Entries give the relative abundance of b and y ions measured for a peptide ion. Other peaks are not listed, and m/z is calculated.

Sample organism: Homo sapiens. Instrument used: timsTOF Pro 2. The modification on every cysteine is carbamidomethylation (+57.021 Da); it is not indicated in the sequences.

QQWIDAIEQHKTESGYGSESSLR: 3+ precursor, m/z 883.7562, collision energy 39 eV
    443.20, 56 (b3)
    462.27, 61 (y4)
    735.36, 100 (y7)
    742.35, 51 (b6)
    833.40, 65 (y15++)
    989.98, 57 (y18++)
    1029.98, 6 (b18++)
    1042.48, 33 (y10)
    1047.49, 55 (y19++)
    1104.03, 30 (y20++)
    1197.07, 64 (y21++)

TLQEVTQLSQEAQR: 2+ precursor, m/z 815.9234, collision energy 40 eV
    303.18, 29 (y2)
    343.20, 24 (b3)
    374.21, 24 (y3)
    472.24, 86 (b4)
    503.26, 55 (y4)
    571.31, 29 (b5)
    631.32, 30 (y5)
    672.36, 14 (b6)
    718.35, 100 (y6)
    800.41, 6 (b7)
    831.43, 47 (y7)
    913.50, 22 (b8)
    959.49, 17 (y8)
    1000.53, 3 (b9)
    1060.54, 58 (y9)
    1128.59, 19 (b10)
    1159.61, 18 (y10)
    1257.63, 15 (b11)
    1288.65, 12 (y11)
    1416.71, 8 (y12)

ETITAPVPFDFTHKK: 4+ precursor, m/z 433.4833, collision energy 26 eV
    275.21, 100 (y2)
    412.27, 56 (y3)
    461.74, 88 (y7++)
    510.27, 80 (y8++)
    513.31, 24 (y4)
    516.27, 57 (b5)
    660.38, 90 (y5)
    712.39, 56 (b7)
    775.41, 60 (y6)
    922.48, 47 (y7)

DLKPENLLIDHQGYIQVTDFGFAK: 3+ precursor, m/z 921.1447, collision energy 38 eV
    357.21, 68 (b3)
    569.31, 8 (y5)
    708.88, 21 (b12++)
    737.37, 89 (y13++)
    737.39, 85 (b13++)
    785.38, 73 (y7)
    818.92, 83 (b14++)
    863.42, 54 (y15++)
    875.46, 39 (b15++)
    884.45, 65 (y8)
    939.49, 100 (b16++)
    1012.51, 33 (y9)
    1125.59, 52 (y10)
    1151.63, 40 (b10)
    1154.58, 44 (y20++)
    1203.11, 81 (y21++)
    1272.64, 59 (b22++)
    1308.16, 8 (b23++)
    1345.68, 33 (y12)